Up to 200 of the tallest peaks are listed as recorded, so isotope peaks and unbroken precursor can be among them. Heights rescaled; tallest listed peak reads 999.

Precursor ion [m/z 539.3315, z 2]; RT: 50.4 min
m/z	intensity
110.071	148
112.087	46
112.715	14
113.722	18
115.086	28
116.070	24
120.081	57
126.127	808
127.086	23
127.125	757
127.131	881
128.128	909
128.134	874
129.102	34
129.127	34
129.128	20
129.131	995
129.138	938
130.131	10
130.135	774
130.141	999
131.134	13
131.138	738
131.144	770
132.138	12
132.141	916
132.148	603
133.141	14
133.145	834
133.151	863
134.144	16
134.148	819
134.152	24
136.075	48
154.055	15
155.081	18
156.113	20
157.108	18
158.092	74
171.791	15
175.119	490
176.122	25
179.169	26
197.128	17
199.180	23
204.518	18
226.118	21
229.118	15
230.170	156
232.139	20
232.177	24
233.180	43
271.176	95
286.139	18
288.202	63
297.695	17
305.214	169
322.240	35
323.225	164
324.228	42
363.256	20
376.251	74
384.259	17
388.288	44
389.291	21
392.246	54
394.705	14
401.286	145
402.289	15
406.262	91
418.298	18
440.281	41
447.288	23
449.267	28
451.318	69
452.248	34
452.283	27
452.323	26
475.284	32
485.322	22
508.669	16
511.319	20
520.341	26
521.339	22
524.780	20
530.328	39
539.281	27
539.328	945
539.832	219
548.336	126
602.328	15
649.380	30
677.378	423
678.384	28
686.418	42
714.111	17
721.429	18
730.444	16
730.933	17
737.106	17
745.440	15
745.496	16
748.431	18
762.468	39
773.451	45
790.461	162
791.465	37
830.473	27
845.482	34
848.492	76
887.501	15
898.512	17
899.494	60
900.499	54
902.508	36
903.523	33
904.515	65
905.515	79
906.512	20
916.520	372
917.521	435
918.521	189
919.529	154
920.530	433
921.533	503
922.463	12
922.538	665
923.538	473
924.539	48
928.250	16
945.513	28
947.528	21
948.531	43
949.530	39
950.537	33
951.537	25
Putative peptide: [TMTpro]-SGVEIIR (very strong, 98%)
Modified residues: a TMTpro tag on the N-terminus
Precursor mass error: -2.8 ppm
Cleavages seen: 6 of 6
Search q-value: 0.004
Organism: Homo sapiens
Identified fragments:
112.087  Imm-R-NH3
126.127  reporter
127.125  reporter
127.131  reporter
128.128  reporter
128.134  reporter
129.127  reporter
129.128  reporter
129.131  reporter
129.138  reporter
130.131  reporter
130.135  reporter
130.141  reporter
131.134  reporter
131.138  reporter
131.144  reporter
132.138  reporter
132.141  reporter
132.148  reporter
133.141  reporter
133.145  reporter
133.151  reporter
134.144  reporter
134.148  reporter
134.152  reporter
157.108  y1-H2O
158.092  y1-NH3
175.119  y1
176.122  y1 iso1
271.176  y2-NH3
286.139  internal GVE
288.202  y2
305.214  tag ion
384.259  y3-NH3
392.246  b1
401.286  y3
402.289  y3 iso1
449.267  b2
520.341  a3
530.328  y4
539.328  p 2+
539.832  p 2+ iso1
548.336  b3
649.380  a4
677.378  b4
678.384  b4 iso1
686.418  y6
762.468  a5
790.461  b5
791.465  b5 iso1

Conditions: Material from Homo sapiens was analysed. Digestion enzyme: trypsin. Acquisition details: instrument Orbitrap Exploris 480, fragmentation HCD.